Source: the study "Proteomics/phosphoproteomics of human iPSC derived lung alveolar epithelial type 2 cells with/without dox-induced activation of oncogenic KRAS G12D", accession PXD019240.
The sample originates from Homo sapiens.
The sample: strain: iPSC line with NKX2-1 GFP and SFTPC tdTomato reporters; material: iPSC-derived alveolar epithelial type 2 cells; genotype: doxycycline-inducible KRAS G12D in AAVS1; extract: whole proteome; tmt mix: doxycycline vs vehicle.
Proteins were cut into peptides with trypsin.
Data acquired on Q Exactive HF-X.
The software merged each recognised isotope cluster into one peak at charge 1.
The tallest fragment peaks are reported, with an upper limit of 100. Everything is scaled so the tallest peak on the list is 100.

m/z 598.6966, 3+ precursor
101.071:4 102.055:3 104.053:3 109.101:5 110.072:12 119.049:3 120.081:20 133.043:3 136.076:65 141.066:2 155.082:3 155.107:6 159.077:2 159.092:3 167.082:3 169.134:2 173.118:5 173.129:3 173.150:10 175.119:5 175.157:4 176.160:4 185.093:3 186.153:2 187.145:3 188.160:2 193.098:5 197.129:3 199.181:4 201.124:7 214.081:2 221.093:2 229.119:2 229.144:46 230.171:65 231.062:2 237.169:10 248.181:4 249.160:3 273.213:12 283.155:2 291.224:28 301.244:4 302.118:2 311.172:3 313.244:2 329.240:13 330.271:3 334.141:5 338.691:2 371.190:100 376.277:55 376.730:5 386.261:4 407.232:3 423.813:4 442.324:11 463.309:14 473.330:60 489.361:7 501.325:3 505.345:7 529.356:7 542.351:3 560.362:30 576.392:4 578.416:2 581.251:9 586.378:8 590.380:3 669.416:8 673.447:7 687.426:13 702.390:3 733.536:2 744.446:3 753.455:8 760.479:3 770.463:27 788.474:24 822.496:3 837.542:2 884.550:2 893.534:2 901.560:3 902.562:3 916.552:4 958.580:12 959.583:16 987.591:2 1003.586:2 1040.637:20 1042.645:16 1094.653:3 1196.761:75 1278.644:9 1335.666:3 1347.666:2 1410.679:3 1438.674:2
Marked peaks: 136.076 immonium Y, 230.171 whole tag, 237.169 y(2) 2+, 301.244 a(1), 329.240 b(1), 376.277 y(1), 442.324 b(2), 473.330 y(2), 529.356 b(3), 542.351 y(3)-H2O, 560.362 y(3), 586.378 b(4), 669.416 b(5)-H2O, 673.447 y(4), 687.426 b(5), 760.479 a(6), 770.463 b(6)-H2O, 788.474 b(6), 893.534 y(6), 901.560 b(7), 902.562 b(7) 13C, 958.580 b(8)
Best hit: (tmt)-VISGTTLGYLSPK(tmt) [0.99]
Theoretical neutral mass: 1793.0704 Da
Intensity explained: 42%
Bonds covered: 12 of 12
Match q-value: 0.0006
Protein match: Double-stranded RNA-binding protein Staufen homolog 2 (STAU2, Q9NUL3)
Taxon: Homo sapiens
Measured neutral mass: 1793.068 Da